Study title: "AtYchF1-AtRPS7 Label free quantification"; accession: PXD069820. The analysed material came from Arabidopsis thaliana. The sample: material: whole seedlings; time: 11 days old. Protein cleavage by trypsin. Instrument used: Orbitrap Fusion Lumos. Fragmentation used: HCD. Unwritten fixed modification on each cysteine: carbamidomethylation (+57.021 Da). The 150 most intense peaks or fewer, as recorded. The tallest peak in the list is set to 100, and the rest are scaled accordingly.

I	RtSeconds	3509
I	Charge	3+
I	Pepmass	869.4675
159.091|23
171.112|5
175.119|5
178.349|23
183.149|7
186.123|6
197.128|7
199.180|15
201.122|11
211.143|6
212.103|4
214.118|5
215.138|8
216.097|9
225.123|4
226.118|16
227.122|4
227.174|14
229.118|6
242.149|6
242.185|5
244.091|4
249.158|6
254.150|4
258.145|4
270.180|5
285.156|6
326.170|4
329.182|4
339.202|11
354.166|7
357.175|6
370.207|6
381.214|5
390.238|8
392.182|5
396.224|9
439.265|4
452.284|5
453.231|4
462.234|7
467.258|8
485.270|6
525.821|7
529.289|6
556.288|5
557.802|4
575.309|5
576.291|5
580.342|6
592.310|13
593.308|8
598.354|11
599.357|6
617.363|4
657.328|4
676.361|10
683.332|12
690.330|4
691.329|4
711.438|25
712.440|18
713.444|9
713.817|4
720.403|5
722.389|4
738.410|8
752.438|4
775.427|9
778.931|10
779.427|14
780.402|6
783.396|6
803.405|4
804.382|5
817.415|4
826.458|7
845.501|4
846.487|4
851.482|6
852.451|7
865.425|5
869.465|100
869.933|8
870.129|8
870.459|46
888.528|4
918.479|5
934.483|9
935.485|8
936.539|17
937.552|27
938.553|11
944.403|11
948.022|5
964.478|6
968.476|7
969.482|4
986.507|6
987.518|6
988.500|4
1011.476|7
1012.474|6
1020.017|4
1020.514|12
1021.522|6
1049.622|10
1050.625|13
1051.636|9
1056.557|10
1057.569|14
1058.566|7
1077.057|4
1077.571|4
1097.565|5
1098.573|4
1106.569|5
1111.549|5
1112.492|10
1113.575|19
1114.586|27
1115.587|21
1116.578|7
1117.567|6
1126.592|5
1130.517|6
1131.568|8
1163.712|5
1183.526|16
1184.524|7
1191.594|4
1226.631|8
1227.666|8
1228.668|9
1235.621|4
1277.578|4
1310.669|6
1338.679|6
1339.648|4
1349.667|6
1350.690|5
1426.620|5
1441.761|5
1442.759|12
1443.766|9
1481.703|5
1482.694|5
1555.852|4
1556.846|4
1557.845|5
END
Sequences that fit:
1. ILYIKPSNNTLSMNEIVTLWEK: 90%
Mods: none | Formula: C119H192N28O35S | Theoretical neutral mass: 2605.3826 Da | Error: -0.7 ppm | Intensity explained: 27% | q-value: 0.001
Peak annotations: 159.091 = immonium W, 199.180 = a2, 227.174 = b2, 258.145 = y2-H2O, 329.182 = int(NTL), 357.175 = int(NEI), 390.238 = b3, 462.234 = y3, 575.309 = y4, 676.361 = y5, 711.438 = b6-NH3, 712.440 = b6-NH3 M+1, 713.444 = b6-NH3 M+2, 738.410 = b13^2+, 775.427 = y6, 869.465 = precursor^3+, 888.528 = y7, 988.500 = y17^2+, 1113.575 = y9-H2O, 1114.586 = y9-NH3, 1115.587 = y9-NH3 M+1, 1349.667 = y11
Probable second peptide in the scan: KLQDILPQIISQLGPDNLDNLKK, charge 3, m/z 868.50; its peaks: 242.185 = b2, 485.270 = b4, 598.354 = b5, 1056.557 = y9, 1441.761 = y13